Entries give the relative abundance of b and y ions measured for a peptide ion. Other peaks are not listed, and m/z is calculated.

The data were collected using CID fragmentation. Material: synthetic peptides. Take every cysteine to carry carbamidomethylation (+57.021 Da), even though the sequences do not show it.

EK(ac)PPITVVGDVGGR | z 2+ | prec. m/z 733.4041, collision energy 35
289.162 2 y3
300.155 5 b2
388.230 3 y4
503.257 1 y5
560.279 9 y6
583.830 100 y12++
589.327 4 b11++
607.345 2 b5
659.347 9 y7
758.416 4 y8
859.463 13 y9
906.529 1 b8
1069.600 3 y11
1166.653 37 y12

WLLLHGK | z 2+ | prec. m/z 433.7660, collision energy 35
204.134 3 y2
300.171 30 b2
341.193 5 y3
413.255 7 b3
454.277 15 y4
526.339 2 b4
567.361 100 y5
663.398 5 b5
680.445 15 y6
720.419 1 b6

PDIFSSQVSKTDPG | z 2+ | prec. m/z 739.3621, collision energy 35
288.119 3 y3
326.171 4 b3
389.167 2 y4
473.239 4 b4
503.246 2 y10++
517.262 11 y5
545.282 3 b10++
560.271 4 b5
576.780 1 y11++
595.806 2 b11++
604.294 15 y6
633.322 2 y12++
647.304 18 b6
653.320 45 b12++
690.836 4 y13++
701.846 37 b13++
703.362 9 y7
775.362 6 b7
831.421 7 y8
874.430 14 b8
918.453 7 y9
961.463 11 b9
1005.485 8 y10
1089.557 12 b10
1152.553 7 y11
1190.605 11 b11
1305.632 100 b12

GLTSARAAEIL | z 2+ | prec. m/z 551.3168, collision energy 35
245.186 10 y2
272.160 1 b3
374.229 6 y3
429.227 10 b9++
430.230 2 b5
445.266 1 y4
466.264 7 y9++
485.769 100 b10++
516.303 4 y5
522.806 6 y10++
586.331 4 b6
657.368 3 b7
672.404 4 y6
728.405 17 b8
743.441 3 y7
830.473 3 y8
857.448 45 b9
931.521 3 y9
970.532 11 b10

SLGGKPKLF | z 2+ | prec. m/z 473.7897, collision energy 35
166.086 14 y1
201.123 23 b2
258.145 3 b3
270.661 2 b6++
279.170 14 y2
315.166 2 b4
345.221 1 y6++
373.732 75 y7++
391.250 36 b8++
407.265 1 y3
430.274 20 y8++
443.261 7 b5
504.318 22 y4
632.413 3 y5
668.409 20 b7
689.434 8 y6
746.456 100 y7
781.493 17 b8

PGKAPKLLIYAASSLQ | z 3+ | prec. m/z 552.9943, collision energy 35
260.160 2 y2
434.225 2 y4
459.810 7 b9++
505.262 1 y5
541.342 7 b10++
576.861 2 b11++
612.379 4 b12++
655.895 10 b13++
699.411 12 b14++
739.362 2 y7
755.953 100 b15++

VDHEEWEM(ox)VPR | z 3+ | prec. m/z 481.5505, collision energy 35
175.119 5 y1
259.641 17 y4++
272.172 45 y2
305.627 1 b5++
324.163 12 y5++
352.162 2 b3
371.240 44 y3
398.667 42 b6++
417.202 14 y6++
463.188 84 b7++
518.276 100 y4
536.706 39 b8++
586.240 14 b9++
610.247 22 b5
614.774 3 y9++
647.318 21 y5
672.288 5 y10++
796.326 28 b6
925.369 10 b7
1072.404 4 b8

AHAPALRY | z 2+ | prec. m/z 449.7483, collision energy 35
182.081 20 y1
209.103 71 b2
280.140 64 b3
281.161 8 b6++
310.182 2 y5++
338.182 2 y2
345.700 3 y6++
359.211 14 b7++
414.230 20 y7++
522.303 2 y4
561.314 2 b6
619.356 100 y5
690.393 81 y6
717.415 34 b7

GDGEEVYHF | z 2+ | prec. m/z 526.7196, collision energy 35
166.086 6 y1
173.056 7 b2
230.077 4 b3
283.142 2 y4++
303.145 13 y2
359.120 19 b4
412.185 6 y6++
440.695 21 y7++
444.180 8 b8++
466.208 81 y3
488.162 25 b5
498.209 15 y8++
565.277 54 y4
587.231 22 b6
694.320 100 y5
750.294 9 b7
823.362 7 y6
880.384 25 y7
887.353 18 b8

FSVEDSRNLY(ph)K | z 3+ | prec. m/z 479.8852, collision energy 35
147.113 1 y1
235.108 16 b2
334.176 1 b3
387.189 2 y5++
390.142 2 y2
411.193 2 b7++
430.705 80 y6++
463.219 3 b4
468.215 8 b8++
488.218 7 y7++
503.227 1 y3
552.740 29 y8++
578.246 12 b5
602.274 100 y9++
617.269 2 y4
645.790 45 y10++
646.271 34 b10++
860.403 2 y6